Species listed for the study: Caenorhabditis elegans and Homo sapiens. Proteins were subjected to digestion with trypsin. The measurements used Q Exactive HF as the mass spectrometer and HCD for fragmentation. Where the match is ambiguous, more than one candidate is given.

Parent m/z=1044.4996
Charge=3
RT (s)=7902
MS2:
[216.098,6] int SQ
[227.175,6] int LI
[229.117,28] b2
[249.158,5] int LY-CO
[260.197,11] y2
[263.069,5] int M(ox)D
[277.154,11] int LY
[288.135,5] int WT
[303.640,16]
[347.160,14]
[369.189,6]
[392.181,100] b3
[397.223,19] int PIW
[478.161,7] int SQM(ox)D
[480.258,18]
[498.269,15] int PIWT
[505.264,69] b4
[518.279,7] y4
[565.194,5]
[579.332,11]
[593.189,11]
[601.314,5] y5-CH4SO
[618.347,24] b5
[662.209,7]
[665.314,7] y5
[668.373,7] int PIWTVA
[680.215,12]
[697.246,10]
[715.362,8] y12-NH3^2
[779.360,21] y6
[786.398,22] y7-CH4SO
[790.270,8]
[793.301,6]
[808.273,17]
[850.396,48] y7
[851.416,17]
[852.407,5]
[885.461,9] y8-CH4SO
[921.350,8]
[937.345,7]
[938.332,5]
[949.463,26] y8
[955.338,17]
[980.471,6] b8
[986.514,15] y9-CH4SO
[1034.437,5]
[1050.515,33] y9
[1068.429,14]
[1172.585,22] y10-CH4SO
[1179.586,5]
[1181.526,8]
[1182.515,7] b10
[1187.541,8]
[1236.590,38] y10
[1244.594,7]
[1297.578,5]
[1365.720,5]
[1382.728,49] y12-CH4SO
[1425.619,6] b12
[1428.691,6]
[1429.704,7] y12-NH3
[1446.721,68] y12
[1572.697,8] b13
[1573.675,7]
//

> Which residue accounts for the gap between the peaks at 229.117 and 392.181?
They sit 163.064 apart, and that matches tyrosine (Y) (residue mass 163.063).

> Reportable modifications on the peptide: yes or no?
Yes. To be listed: oxidation on M8 and oxidation on M22.

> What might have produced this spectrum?
- DLYLISQM(ox)DSDQFIPIWTVANM(ox)EEIK [very strong, 99%]

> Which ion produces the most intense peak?
m/z 392.181 is identified as b3, representing the first 3 residues (DLY), charge 1+.

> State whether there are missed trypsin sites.
Missed cleavages: none.

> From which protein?
La-related protein 4 (LARP4, Q71RC2, Homo sapiens), residues 139 to 164.